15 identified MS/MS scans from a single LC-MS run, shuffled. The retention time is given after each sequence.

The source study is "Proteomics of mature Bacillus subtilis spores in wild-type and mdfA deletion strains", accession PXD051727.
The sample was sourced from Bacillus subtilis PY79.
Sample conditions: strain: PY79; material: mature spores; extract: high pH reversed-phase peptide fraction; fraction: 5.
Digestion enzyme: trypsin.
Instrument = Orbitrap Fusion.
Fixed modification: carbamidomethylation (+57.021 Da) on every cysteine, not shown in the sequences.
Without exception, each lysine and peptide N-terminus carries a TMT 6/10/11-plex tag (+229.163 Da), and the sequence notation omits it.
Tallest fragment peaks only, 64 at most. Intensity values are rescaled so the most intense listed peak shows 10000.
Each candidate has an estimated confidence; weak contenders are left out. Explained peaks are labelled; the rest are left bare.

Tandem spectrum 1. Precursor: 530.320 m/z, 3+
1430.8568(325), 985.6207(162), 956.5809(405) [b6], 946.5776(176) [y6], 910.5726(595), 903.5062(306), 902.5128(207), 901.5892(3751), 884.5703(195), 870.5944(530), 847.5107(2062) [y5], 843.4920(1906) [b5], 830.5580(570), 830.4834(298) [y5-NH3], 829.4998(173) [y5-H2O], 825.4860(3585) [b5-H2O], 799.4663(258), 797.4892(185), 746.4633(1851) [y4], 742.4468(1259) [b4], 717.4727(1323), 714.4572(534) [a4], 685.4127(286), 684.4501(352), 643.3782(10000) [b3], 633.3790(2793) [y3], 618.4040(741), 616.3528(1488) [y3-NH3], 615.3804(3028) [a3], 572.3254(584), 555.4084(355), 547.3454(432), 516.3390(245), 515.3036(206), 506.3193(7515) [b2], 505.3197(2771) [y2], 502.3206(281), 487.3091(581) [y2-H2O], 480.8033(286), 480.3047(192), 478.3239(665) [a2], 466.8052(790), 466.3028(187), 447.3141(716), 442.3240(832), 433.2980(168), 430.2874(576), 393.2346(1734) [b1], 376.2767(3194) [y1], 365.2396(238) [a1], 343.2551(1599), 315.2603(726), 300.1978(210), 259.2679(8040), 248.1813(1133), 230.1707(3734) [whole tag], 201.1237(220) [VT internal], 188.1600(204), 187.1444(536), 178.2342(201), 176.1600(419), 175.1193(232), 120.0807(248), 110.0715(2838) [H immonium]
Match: YLHVTLQEK
Reliability: 0.99
tR = 51.2 min

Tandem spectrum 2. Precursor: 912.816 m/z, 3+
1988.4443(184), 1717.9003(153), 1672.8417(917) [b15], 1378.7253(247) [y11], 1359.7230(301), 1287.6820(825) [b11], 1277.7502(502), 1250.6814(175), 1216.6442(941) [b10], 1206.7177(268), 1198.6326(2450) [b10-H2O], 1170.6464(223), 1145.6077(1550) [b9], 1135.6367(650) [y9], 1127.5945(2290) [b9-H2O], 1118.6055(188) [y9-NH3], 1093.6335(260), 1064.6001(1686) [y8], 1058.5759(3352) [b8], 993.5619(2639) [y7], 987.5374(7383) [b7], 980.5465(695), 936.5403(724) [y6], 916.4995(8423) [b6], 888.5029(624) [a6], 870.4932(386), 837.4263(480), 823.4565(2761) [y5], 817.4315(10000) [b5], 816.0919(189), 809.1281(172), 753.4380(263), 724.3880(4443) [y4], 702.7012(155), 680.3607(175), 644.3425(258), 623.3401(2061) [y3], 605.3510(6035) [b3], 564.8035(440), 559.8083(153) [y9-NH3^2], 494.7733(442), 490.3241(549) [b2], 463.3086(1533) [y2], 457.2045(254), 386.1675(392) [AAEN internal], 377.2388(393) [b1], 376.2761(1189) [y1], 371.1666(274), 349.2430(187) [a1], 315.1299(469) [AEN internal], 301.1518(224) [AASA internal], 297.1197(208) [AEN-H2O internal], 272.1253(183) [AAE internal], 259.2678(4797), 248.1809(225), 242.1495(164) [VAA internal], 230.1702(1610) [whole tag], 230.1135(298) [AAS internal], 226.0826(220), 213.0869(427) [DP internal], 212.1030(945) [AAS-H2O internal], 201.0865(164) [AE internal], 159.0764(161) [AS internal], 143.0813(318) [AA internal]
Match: FLDPDVAASAAAENAAGLVTCSK
Reliability: 0.99
Likely interfering peptide: DKYDIIALDLPPFGQSEK/3 at m/z 912.86, with 980.55 b4; 1093.63 b5; 1206.72 b6; 1277.75 b7
tR = 93.2 min

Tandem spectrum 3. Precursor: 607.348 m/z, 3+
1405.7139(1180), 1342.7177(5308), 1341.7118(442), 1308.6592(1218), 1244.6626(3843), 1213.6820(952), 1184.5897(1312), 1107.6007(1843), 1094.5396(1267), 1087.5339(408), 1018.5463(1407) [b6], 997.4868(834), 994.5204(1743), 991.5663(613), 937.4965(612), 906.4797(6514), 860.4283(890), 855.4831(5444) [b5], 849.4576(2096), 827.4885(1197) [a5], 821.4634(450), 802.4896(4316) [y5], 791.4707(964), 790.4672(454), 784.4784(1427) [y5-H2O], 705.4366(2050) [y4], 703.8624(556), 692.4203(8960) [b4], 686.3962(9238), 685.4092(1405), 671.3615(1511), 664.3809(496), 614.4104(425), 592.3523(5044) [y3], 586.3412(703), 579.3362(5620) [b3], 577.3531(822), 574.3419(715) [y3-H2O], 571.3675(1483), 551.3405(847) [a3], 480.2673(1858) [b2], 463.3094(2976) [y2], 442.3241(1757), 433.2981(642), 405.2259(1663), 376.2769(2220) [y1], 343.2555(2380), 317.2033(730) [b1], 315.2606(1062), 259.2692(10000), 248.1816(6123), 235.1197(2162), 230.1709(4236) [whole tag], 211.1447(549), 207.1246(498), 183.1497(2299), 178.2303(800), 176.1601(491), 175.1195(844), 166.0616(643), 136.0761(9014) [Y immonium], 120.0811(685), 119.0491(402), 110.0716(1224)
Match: SYVLYYPIESK
Reliability: 0.99
tR = 116.1 min

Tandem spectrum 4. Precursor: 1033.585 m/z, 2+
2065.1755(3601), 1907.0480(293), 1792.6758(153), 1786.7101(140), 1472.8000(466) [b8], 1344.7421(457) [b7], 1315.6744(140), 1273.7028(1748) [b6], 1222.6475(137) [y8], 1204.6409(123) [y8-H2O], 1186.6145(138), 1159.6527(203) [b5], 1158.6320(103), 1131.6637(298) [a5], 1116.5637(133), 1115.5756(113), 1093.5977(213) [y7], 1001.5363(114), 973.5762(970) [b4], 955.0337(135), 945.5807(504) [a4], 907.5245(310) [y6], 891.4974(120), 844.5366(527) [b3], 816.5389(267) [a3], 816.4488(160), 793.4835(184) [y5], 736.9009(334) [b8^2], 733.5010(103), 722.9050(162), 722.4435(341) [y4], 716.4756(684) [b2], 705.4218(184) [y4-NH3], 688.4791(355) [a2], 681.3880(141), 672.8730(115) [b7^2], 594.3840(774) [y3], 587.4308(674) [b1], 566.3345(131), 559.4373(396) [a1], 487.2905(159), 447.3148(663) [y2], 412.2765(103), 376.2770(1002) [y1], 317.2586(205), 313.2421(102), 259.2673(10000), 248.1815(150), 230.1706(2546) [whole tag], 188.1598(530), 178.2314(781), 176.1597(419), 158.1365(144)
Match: KEQEWNAQFAK
Reliability: 0.99
tR = 48.8 min

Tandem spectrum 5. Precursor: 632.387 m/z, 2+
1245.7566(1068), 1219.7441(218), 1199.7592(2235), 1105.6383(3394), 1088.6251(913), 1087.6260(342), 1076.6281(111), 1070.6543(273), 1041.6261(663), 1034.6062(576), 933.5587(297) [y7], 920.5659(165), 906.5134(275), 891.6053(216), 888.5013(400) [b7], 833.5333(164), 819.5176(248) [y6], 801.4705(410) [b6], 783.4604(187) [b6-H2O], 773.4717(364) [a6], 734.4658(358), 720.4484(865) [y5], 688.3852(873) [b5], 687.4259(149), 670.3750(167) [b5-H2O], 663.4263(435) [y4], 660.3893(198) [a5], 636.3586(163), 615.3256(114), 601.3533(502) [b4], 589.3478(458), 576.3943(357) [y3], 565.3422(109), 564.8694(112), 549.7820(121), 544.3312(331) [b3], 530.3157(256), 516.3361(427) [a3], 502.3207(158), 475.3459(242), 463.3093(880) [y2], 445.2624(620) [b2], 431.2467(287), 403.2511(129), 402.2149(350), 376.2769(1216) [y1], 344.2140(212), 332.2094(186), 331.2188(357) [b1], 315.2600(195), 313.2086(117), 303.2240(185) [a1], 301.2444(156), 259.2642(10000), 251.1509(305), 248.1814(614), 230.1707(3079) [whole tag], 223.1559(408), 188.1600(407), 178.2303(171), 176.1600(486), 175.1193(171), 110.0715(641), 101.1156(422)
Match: TNVGSISK
Reliability: 0.99
tR = 35.6 min

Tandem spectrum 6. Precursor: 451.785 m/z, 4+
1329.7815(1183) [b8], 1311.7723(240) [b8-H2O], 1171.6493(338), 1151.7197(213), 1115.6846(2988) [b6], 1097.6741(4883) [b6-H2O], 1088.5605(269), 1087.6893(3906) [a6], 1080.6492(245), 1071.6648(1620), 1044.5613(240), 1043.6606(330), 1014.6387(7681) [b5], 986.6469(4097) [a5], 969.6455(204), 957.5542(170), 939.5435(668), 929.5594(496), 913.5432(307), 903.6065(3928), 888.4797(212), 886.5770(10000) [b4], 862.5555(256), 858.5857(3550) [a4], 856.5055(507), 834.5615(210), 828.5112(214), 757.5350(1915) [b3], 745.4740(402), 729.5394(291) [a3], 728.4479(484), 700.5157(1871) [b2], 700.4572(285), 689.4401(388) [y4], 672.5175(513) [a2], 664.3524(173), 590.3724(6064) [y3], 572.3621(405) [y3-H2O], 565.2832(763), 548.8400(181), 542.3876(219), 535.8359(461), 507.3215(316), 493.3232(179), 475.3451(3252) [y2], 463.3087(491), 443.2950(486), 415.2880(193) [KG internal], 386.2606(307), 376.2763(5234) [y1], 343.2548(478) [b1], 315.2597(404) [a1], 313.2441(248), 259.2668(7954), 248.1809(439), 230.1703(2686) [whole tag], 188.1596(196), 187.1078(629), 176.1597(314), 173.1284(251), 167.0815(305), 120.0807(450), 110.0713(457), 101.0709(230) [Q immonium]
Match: IKGEQTVDVK
Reliability: 0.99
tR = 41.5 min

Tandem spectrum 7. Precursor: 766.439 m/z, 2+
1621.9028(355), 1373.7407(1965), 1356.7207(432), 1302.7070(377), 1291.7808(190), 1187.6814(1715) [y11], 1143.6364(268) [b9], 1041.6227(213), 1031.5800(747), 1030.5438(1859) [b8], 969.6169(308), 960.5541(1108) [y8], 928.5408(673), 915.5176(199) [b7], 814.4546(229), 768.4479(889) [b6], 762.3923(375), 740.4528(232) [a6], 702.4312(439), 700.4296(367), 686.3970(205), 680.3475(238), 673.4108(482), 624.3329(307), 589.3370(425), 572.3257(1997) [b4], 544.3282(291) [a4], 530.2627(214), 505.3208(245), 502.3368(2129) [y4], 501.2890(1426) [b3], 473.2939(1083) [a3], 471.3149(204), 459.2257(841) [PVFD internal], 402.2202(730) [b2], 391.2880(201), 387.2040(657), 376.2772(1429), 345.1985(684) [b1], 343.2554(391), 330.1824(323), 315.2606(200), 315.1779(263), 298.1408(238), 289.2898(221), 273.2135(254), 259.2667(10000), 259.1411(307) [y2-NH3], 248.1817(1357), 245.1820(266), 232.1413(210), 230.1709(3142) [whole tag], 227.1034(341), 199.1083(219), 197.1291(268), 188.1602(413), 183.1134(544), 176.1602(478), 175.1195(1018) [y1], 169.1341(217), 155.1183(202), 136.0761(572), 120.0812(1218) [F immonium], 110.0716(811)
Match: DGVAPVFDILTR
Reliability: 0.99
tR = 88.8 min

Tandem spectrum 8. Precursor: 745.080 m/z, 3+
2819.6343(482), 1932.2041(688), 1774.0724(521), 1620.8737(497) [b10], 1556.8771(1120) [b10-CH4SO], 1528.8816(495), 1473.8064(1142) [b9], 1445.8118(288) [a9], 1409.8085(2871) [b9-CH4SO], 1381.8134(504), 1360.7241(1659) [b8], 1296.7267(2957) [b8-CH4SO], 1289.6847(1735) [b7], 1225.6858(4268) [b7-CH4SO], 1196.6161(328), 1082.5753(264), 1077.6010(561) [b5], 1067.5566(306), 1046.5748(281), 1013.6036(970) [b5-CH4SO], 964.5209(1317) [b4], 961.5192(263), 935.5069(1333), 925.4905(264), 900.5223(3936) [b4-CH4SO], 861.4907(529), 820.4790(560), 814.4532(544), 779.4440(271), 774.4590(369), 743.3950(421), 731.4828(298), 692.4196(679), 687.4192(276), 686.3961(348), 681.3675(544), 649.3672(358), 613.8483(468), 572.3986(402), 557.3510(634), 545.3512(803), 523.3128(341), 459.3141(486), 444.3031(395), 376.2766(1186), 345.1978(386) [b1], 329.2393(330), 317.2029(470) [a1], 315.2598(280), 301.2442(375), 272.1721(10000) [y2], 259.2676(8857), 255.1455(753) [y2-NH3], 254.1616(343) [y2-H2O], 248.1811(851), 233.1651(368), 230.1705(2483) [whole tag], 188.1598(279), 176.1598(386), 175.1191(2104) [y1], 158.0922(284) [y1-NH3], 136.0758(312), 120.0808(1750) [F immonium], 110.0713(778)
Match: DM[Oxidation]KDLPDALFIIDPR
Reliability: 0.99
tR = 86.6 min

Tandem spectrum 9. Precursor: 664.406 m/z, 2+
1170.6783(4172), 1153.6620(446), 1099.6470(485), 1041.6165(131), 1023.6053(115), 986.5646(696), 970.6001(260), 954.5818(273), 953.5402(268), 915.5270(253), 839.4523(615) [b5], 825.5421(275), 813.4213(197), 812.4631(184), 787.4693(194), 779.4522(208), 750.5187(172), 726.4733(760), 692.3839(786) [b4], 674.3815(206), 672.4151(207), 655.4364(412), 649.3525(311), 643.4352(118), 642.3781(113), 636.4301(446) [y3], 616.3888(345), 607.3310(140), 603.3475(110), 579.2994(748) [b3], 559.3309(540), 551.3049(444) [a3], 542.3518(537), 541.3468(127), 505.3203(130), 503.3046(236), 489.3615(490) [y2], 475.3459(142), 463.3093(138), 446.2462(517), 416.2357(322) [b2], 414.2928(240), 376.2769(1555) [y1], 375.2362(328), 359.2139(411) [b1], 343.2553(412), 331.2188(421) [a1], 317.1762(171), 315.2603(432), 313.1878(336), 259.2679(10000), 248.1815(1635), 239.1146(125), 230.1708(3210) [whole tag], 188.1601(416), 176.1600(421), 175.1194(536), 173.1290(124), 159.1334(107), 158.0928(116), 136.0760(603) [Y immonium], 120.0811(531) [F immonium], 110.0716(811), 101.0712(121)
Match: EGYLFIK
Reliability: 0.99
Likely interfering peptide: LAQLAVESIR/2 at m/z 664.91, with 175.12 y1; 375.24 y3; 414.29 b2; 542.35 b3; 603.35 y5; 655.44 b4; 674.38 y6; 726.47 b5; 787.47 y7; 825.54 b6; 915.53 y8; 954.58 b7; 986.56 y9; 1041.62 b8
tR = 69.1 min

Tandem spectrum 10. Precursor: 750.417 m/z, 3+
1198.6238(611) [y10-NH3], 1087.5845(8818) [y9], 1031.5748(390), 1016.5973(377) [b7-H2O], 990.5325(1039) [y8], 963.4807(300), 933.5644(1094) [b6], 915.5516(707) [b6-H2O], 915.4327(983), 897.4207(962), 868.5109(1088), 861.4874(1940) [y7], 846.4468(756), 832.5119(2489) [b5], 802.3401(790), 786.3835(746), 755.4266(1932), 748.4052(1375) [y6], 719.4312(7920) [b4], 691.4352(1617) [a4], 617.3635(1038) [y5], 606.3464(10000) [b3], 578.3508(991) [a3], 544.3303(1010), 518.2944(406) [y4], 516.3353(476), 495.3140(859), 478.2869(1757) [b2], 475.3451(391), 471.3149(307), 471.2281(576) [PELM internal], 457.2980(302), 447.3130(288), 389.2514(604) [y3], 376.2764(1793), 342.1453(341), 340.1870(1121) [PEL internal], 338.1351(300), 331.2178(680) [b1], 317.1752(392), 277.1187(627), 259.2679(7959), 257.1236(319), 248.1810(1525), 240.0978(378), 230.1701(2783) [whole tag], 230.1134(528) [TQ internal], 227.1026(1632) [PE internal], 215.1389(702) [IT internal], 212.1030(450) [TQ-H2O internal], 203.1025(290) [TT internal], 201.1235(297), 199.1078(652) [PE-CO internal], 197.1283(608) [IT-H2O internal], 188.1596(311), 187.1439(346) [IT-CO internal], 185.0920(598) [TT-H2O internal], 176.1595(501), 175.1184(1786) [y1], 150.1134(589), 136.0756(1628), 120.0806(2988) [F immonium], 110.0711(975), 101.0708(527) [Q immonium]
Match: TFQIITTQPELMVETIR
Reliability: 0.99
tR = 95.0 min

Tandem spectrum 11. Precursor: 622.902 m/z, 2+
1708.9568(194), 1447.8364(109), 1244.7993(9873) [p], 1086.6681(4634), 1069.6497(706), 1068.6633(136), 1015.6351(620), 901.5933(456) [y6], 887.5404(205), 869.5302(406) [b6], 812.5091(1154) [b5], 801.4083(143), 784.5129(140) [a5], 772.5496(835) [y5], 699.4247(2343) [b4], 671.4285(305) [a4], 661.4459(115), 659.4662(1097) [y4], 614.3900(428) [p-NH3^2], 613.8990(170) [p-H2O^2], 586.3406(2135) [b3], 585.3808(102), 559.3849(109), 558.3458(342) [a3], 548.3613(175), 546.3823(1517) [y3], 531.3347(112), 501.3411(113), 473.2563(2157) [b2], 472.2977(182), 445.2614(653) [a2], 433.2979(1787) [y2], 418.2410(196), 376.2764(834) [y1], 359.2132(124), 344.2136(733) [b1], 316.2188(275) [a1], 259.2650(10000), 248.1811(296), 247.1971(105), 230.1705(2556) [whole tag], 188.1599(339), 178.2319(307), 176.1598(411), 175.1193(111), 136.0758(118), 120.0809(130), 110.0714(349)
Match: NELLLGK
Reliability: 0.99
tR = 56.8 min

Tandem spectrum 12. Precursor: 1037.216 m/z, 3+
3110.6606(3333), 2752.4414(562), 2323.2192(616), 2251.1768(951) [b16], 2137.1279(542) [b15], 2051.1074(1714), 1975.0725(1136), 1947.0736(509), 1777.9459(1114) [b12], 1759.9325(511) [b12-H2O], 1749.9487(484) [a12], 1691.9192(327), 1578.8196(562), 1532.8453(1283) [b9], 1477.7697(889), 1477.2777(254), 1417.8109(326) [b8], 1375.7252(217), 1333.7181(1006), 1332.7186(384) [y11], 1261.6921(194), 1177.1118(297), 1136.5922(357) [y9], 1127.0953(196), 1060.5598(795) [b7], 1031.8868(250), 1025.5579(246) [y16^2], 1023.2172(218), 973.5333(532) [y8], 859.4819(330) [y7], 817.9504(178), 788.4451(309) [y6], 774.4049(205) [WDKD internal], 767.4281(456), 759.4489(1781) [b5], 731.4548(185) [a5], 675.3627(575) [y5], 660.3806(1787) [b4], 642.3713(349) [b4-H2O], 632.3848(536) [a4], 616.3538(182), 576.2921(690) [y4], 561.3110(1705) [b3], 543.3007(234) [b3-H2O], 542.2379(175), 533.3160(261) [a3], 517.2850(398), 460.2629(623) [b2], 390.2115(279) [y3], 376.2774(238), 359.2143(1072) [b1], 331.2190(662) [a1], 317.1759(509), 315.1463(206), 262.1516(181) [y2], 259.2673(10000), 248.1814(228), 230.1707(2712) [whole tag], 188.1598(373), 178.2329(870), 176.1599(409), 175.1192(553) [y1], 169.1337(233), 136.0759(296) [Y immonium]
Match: ETTVVWDKDTGSPVYNAIVWQSR
Reliability: 0.99
tR = 80.5 min

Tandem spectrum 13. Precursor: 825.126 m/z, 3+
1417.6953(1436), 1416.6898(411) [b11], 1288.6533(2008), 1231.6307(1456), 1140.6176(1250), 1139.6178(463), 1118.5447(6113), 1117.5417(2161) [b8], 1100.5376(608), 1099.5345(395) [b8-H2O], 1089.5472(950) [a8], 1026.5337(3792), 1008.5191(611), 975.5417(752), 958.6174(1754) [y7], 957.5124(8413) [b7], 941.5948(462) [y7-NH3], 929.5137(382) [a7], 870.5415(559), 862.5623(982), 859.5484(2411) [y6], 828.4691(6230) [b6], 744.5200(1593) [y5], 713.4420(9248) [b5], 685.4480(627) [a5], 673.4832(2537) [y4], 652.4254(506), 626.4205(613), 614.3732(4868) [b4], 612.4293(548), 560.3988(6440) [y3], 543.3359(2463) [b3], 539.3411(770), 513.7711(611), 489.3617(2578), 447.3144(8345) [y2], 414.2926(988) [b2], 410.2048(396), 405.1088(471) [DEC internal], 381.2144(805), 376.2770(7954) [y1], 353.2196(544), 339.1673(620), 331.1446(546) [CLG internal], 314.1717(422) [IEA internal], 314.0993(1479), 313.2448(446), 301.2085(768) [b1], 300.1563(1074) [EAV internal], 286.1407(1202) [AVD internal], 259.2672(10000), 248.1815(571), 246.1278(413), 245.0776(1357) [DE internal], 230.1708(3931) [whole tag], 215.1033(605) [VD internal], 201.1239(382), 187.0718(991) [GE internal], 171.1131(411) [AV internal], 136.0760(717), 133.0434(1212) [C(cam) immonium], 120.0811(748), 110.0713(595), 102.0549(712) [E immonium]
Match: AIEAVDECLGEVVDAILAK
Reliability: 0.99
tR = 113.7 min

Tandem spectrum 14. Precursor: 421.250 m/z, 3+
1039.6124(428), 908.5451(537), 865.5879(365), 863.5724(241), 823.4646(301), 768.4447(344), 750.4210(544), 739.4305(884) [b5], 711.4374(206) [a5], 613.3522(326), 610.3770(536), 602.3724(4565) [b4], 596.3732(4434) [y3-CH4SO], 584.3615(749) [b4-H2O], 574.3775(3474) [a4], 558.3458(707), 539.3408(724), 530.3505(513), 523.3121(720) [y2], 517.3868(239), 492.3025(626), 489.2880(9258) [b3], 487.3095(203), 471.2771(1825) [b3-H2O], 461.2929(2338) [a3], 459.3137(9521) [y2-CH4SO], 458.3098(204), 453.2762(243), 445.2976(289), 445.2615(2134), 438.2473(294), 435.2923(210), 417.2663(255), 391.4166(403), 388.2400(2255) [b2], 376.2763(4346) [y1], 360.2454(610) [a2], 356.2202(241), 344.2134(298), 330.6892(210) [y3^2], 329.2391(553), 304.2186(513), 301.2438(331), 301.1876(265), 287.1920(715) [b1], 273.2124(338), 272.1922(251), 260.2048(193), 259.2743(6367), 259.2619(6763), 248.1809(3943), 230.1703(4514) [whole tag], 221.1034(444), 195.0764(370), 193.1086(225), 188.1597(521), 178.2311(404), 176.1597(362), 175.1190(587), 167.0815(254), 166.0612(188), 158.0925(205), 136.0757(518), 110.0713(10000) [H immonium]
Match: GTTIHM[Oxidation]K
Reliability: 0.99
tR = 18.5 min

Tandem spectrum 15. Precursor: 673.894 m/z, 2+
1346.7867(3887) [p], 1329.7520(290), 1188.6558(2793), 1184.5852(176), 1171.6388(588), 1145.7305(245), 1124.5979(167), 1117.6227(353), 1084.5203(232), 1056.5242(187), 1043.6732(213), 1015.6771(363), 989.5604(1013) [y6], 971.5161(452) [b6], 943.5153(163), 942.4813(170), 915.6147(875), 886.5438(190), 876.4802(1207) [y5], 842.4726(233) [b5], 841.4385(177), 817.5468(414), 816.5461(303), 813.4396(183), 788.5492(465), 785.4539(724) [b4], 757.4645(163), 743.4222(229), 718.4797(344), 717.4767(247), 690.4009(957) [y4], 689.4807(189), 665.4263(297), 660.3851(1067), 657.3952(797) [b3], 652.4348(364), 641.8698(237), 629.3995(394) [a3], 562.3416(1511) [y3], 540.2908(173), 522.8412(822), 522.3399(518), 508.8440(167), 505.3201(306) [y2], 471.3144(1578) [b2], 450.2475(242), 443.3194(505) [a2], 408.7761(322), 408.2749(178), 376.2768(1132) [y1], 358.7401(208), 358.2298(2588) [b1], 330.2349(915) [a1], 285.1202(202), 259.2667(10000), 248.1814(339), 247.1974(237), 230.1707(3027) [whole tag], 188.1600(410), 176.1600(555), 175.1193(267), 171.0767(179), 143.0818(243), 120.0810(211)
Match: QLWQGEK
Reliability: 0.99
tR = 46.1 min